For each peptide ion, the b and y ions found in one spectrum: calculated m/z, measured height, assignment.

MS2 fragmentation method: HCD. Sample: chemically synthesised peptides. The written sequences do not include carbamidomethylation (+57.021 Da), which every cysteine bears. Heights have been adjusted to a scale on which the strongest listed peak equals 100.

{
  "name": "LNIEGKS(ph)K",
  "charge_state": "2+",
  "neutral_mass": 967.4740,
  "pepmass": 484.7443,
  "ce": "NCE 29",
  "msms": [[147.113, 13.0, "y1"], [228.134, 100.0, "b2"], [341.218, 12.0, "b3"], [470.261, 7.0, "b4"], [499.228, 8.0, "y4"], [527.282, 3.0, "b5"], [628.270, 6.0, "y5"], [655.377, 12.0, "b6"], [741.354, 23.0, "y6"], [855.397, 7.0, "y7"]]
}

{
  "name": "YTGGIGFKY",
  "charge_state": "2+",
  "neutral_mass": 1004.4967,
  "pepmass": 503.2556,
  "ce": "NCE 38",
  "msms": [[182.081, 15.0, "y1"], [265.118, 27.0, "b2"], [310.176, 100.0, "y2"], [322.140, 2.0, "b3"], [379.161, 5.0, "b4"], [457.245, 15.0, "y3"], [514.266, 38.0, "y4"], [627.350, 9.0, "y5"], [684.372, 12.0, "y6"], [741.393, 49.0, "y7"], [824.430, 6.0, "b8"], [842.441, 34.0, "y8"]]
}

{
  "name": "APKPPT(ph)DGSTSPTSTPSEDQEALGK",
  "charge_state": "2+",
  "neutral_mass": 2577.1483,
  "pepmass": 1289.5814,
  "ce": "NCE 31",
  "msms": [[169.097, 6.0, "b2"], [204.134, 14.0, "y2"], [297.192, 17.0, "b3"], [317.218, 18.0, "y3"], [388.255, 30.0, "y4"], [517.298, 6.0, "y5"], [645.357, 25.0, "y6"], [672.312, 9.0, "b6"], [760.384, 18.0, "y7"], [787.339, 27.0, "b7"], [931.392, 6.0, "b9"], [1073.511, 100.0, "y10"], [1131.476, 8.0, "b22++"], [1141.489, 71.0, "y22++"], [1174.559, 19.0, "y11"], [1205.536, 27.0, "y23++"], [1261.591, 14.0, "y12"], [1459.691, 33.0, "y14"], [1791.824, 20.0, "y18"]]
}

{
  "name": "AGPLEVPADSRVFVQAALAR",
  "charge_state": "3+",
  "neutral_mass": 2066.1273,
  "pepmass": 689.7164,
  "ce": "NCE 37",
  "msms": [[175.119, 13.0, "y1"], [226.119, 13.0, "b3"], [339.203, 2.0, "b4"], [430.277, 1.0, "y4"], [468.245, 1.0, "b5"], [501.314, 2.0, "y5"], [609.359, 71.0, "y11++"], [629.373, 4.0, "y6"], [666.873, 4.0, "y12++"], [702.391, 2.0, "y13++"], [728.441, 3.0, "y7"], [750.918, 100.0, "y14++"], [800.452, 40.0, "y15++"], [864.973, 42.0, "y16++"], [875.510, 7.0, "y8"], [921.515, 16.0, "y17++"], [974.578, 5.0, "y9"]]
}

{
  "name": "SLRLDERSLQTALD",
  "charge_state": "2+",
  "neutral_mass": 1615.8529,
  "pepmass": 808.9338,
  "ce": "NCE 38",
  "msms": [[201.123, 36.0, "b2"], [247.129, 27.0, "y2"], [357.224, 26.0, "b3"], [435.743, 17.0, "b7++"], [535.801, 9.0, "b9++"], [585.336, 100.0, "b5"], [599.831, 17.0, "b10++"], [650.354, 25.0, "b11++"], [685.873, 51.0, "b12++"], [714.378, 15.0, "b6"], [742.415, 39.0, "b13++"], [903.489, 9.0, "y8"], [1032.532, 58.0, "y9"], [1147.559, 15.0, "y10"], [1260.643, 17.0, "y11"]]
}

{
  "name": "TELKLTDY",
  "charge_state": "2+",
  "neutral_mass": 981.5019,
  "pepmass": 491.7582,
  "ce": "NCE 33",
  "msms": [[182.081, 76.0, "y1"], [231.098, 100.0, "b2"], [297.108, 35.0, "y2"], [344.182, 12.0, "b3"], [398.156, 6.0, "y3"], [401.221, 2.0, "b7++"], [472.277, 7.0, "b4"], [511.240, 12.0, "y4"], [585.361, 21.0, "b5"], [639.335, 40.0, "y5"], [686.408, 8.0, "b6"], [752.419, 85.0, "y6"], [801.435, 21.0, "b7"], [881.461, 12.0, "y7"]]
}

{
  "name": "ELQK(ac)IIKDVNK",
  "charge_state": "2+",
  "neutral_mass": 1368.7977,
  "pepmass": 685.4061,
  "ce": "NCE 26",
  "msms": [[147.113, 73.0, "y1"], [243.134, 16.0, "b2"], [261.156, 77.0, "y2"], [360.224, 56.0, "y3"], [371.193, 31.0, "b3"], [475.251, 42.0, "y4"], [500.314, 10.0, "y8++"], [541.298, 35.0, "b4"], [555.332, 35.0, "b9++"], [564.343, 100.0, "y9++"], [603.346, 66.0, "y5"], [620.885, 37.0, "y10++"], [654.382, 41.0, "b5"], [716.430, 94.0, "y6"], [829.514, 78.0, "y7"], [999.620, 78.0, "y8"], [1010.588, 72.0, "b8"], [1109.656, 70.0, "b9"], [1127.678, 42.0, "y9"], [1223.699, 35.0, "b10"]]
}

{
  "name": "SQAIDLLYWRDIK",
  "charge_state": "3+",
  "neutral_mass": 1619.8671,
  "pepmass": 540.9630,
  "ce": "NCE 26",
  "msms": [[147.113, 5.0, "y1"], [216.098, 29.0, "b2"], [260.197, 22.0, "y2"], [287.135, 8.0, "b3"], [440.737, 1.0, "y6++"], [497.279, 2.0, "y7++"], [553.821, 8.0, "y8++"], [611.335, 15.0, "y9++"], [667.877, 19.0, "y10++"], [703.396, 100.0, "y11++"], [717.404, 5.0, "y5"], [767.425, 2.0, "y12++"], [880.468, 9.0, "y6"], [993.552, 4.0, "y7"], [1221.663, 2.0, "y9"]]
}

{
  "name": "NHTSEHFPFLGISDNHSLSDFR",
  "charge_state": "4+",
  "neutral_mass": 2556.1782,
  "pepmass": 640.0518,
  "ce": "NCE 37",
  "msms": [[175.119, 12.0, "y1"], [252.109, 26.0, "b2"], [322.187, 100.0, "y2"], [353.157, 6.0, "b3"], [353.649, 25.0, "b6++"], [427.183, 11.0, "b7++"], [431.214, 3.0, "y7++"], [440.189, 2.0, "b4"], [475.709, 4.0, "b8++"], [488.236, 3.0, "y8++"], [524.246, 9.0, "y4"], [545.749, 2.0, "y9++"], [549.244, 2.0, "b9++"], [569.231, 26.0, "b5"], [589.265, 8.0, "y10++"], [634.296, 2.0, "b11++"], [637.330, 11.0, "y5"], [645.807, 3.0, "y11++"], [674.318, 13.0, "y12++"], [706.290, 21.0, "b6"], [724.362, 29.0, "y6"], [730.860, 11.0, "y13++"], [804.394, 4.0, "y14++"], [852.921, 3.0, "y15++"], [853.359, 7.0, "b7"], [861.421, 8.0, "y7"], [975.464, 8.0, "y8"], [1059.506, 1.0, "y18++"], [1090.491, 4.0, "y9"], [1177.523, 15.0, "y10"], [1290.607, 2.0, "y11"], [1347.629, 9.0, "y12"], [1460.713, 3.0, "y13"]]
}

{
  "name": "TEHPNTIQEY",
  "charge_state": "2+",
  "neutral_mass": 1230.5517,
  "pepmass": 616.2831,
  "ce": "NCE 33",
  "msms": [[182.081, 100.0, "y1"], [311.124, 5.7, "y2"], [340.654, 5.7, "b6++"], [368.156, 49.4, "b3"], [439.182, 3.4, "y3"], [461.225, 2.3, "b8++"], [465.209, 1.1, "b4"], [525.746, 4.6, "b9++"], [579.252, 17.2, "b5"], [680.300, 62.1, "b6"], [793.384, 52.9, "b7"], [921.442, 51.7, "b8"], [1050.485, 23.0, "b9"]]
}

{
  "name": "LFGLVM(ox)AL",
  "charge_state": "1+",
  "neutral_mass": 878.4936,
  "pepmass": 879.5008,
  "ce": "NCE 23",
  "msms": [[318.181, 8.0, "b3"], [350.174, 59.0, "y3"], [431.265, 15.0, "b4"], [449.243, 53.0, "y4"], [530.334, 60.0, "b5"], [562.327, 11.0, "y5"], [619.348, 37.0, "y6"], [677.369, 70.0, "b6"], [748.406, 100.0, "b7"], [766.417, 6.0, "y7"]]
}